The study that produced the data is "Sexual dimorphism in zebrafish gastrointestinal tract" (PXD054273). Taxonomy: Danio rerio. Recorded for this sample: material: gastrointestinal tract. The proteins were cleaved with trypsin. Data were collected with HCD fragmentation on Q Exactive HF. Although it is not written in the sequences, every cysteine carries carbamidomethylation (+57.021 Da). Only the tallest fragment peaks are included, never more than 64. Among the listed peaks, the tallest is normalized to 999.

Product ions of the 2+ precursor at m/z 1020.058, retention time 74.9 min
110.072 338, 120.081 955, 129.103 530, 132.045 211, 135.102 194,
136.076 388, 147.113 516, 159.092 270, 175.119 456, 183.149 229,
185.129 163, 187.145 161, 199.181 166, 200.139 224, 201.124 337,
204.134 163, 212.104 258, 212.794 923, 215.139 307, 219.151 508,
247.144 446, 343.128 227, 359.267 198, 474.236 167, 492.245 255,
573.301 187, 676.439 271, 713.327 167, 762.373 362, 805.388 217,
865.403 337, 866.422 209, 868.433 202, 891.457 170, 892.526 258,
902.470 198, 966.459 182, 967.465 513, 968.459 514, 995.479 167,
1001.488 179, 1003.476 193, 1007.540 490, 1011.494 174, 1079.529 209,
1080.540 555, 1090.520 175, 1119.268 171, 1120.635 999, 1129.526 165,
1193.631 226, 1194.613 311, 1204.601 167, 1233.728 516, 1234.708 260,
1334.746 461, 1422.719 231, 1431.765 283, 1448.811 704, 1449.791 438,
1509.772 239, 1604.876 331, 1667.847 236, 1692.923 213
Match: VFTSGVNTILDTDFGLIVK
Match confidence: secure, 99%
Modified residues: none
Share of listed intensity explained: 40%
Cleavages seen: 12 of 18
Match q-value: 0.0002
Protein match: Zonadhesin, like isoform X1 (zanl, A0AC58FX22)
Residues: 3744-3762
Measured neutral mass: 2038.101 Da
Order not shown by the fragments: V1-F2, T3-S4, T12-D13, F14-L16, I17-V18
Annotated peaks:
147.113 → y1
359.267 → y3
676.439 → y6
892.526 → y8
1007.540 → y9
1120.635 → y10
1233.728 → y11
1334.746 → y12
1448.811 → y13
1604.876 → y15
247.144 → b2
492.245 → b5
129.103 → y1-H2O
1431.765 → y13-NH3
474.236 → b5-H2O
573.301 → b6-H2O
902.470 → b9-NH3
219.151 → a2
120.081 → imm F